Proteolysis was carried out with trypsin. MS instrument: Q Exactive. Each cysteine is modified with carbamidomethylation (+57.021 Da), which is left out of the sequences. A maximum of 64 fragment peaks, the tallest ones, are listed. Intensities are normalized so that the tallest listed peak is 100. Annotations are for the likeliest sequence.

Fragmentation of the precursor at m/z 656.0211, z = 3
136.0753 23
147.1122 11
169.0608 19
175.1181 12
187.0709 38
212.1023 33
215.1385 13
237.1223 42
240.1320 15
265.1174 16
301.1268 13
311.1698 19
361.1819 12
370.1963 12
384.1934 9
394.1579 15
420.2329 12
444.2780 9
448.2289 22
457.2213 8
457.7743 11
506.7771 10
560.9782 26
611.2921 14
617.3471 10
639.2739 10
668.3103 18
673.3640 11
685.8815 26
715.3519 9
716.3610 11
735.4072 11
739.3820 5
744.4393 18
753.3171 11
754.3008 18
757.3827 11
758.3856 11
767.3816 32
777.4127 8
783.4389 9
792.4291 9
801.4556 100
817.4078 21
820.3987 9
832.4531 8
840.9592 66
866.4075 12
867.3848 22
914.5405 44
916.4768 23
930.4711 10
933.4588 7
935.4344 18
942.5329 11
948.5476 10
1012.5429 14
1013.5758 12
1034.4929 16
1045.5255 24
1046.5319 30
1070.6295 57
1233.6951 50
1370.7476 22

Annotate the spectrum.
147.1122 → y1 +K
444.2780 → y4 +PVT
744.4393 → y7 +SGR
801.4556 → y8 +G
914.5405 → y9 +I
457.7743 → y9²⁺
1070.6295 → y11 +GV
1233.6951 → y12 +Y
617.3471 → y12²⁺
1370.7476 → y13 +H
685.8815 → y13²⁺
735.4072 → y14²⁺ +V
792.4291 → y15²⁺ +N
840.9592 → y16²⁺ +P
560.9782 → y16³⁺
187.0709 → b2 +EG
783.4389 → y8-H2O
832.4531 → y16-NH3²⁺
169.0608 → b2-H2O
715.3519 → b7-H2O
935.4344 → b9-H2O
1034.4929 → b10-H2O
212.1023 → internal PN
301.1268 → internal HY
311.1698 → internal VPN
448.2289 → internal PNVH
457.2213 → internal VHYG
611.2921 → internal PNVHY
668.3103 → internal PNVHYG
136.0753 → Y immonium

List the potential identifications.
EGVPNVHYGVIGSGRPVTK
Assignment confidence: almost certain